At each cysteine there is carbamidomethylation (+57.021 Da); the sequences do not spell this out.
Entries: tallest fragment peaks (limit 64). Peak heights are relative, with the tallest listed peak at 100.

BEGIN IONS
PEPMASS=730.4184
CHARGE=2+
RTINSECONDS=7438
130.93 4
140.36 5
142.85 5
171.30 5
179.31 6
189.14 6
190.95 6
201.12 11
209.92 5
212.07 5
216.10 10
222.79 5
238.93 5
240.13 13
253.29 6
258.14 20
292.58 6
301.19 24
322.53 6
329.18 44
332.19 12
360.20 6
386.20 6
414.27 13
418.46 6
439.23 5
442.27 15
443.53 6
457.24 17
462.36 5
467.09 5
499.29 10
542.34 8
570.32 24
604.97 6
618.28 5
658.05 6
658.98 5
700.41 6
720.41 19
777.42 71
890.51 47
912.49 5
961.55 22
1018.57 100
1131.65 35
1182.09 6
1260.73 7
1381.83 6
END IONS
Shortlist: {"LSGALGAIGGAFLANK": 0.99}
Modified residues: none; Elemental formula: C66H110N18O19; Theoretical neutral mass: 1458.8195 Da; Mass error: +1.9 ppm; Matched intensity: 72%; Cleavages seen: 9 of 15; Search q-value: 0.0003; From protein: Conserved protein (SCY_4593, A6ZRN2); Residues the ladder does not order: L1-S2, G10-L13, A14-K16
Fragment matches: 201.12 -> b2 | 216.10 -> int SGA | 240.13 -> b3-H2O | 258.14 -> b3 | 301.19 -> a4 | 329.18 -> b4 | 332.19 -> y3 | 414.27 -> a5 | 442.27 -> b5 | 499.29 -> b6 | 570.32 -> b7 | 720.41 -> y7 | 777.42 -> y8 | 890.51 -> y9 | 961.55 -> y10 | 1018.57 -> y11 | 1131.65 -> y12

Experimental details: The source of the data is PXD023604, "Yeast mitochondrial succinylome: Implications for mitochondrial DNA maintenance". Taxonomy: Saccharomyces cerevisiae. The sample: material: mitochondria (mitoplasts); genotype: wild type; extract: anti-succinyllysine enrichment. The protein sample was treated with trypsin for digestion. MS2 spectra: HCD, acquired on LTQ Orbitrap Elite.